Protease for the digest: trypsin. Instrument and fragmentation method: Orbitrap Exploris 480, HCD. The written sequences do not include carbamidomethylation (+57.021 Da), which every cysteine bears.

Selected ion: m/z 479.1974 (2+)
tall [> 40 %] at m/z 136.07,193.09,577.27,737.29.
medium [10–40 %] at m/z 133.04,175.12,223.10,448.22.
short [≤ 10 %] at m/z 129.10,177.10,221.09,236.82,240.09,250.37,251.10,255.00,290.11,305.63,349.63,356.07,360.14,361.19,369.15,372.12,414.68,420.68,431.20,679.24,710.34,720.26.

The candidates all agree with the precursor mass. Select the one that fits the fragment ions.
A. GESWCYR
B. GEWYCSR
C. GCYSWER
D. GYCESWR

D, sequence GYCESWR. Matching b and y ions: 1 for A, 1 for B, 2 for C and 7 for D.

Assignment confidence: very high
Fragment ions:
175.12	y1
361.19	y2
448.22	y3
577.27	y4
737.29	y5
369.15	y5++
221.09	b2
431.20	y3-NH3
720.26	y5-NH3
360.14	y5-H2O++
193.09	a2
133.04	Imm-C(cam)
136.07	Imm-Y